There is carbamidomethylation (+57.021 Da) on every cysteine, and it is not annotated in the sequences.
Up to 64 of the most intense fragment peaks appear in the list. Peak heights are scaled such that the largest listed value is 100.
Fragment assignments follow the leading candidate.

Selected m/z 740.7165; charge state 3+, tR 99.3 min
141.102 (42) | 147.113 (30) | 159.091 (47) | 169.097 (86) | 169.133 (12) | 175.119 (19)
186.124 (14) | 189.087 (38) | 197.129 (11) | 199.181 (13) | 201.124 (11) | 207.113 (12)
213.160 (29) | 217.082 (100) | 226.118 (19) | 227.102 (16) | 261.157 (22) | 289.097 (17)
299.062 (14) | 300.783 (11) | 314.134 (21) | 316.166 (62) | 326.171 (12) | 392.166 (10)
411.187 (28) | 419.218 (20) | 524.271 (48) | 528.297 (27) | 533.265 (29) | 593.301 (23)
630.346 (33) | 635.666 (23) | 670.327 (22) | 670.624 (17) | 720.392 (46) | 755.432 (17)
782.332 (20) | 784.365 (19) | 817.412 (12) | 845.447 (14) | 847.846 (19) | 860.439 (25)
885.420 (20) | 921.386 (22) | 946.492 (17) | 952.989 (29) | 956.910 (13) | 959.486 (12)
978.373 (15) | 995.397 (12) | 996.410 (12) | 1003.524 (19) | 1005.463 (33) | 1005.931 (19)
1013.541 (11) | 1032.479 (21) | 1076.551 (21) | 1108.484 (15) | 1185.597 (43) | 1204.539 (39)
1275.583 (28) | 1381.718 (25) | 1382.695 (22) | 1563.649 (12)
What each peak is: 147.113 (y_1); 630.346 (y_5); 860.439 (y_7); 959.486 (y_8); 1185.597 (y_10); 593.301 (y_10^2+); 1381.718 (y_12); 952.989 (y_17^2+); 635.666 (y_17^3+); 217.082 (b_2); 189.087 (a_2); 314.134 (internal PTD); 326.171 (internal EVP); 411.187 (internal PPTD); 524.271 (internal PPTDI)
Putative IDs: {"SEVPPTDIPVPEVTEPKEEK": "probable, 90%"}
Chemical formula: C98H158N22O36
Calculated monoisotopic mass: 2219.1209 Da
Intensity explained: 31%
Precursor neutral mass: 2219.128 Da
Probably mixed in: VIPAFMCQAGDFTNHNGTGGK/3 at m/z 741.34, with 213.160 (b_2); 261.157 (y_3); 533.265 (y_6); 670.327 (y_7); 784.365 (y_8); 885.420 (y_9); 1032.479 (y_10); 1204.539 (y_12); 1563.649 (y_15)

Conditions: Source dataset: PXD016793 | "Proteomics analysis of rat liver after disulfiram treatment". Taxonomy: Rattus norvegicus. Sample conditions: strain: Sprague-Dawley; material: liver; treatment: none (standard diet alone); dose: 0 mg/kg body weight; medium: standard diet; time: 12 weeks. Proteolytic enzyme: trypsin. The fragmentation method was HCD, and the measurements were made on Q Exactive.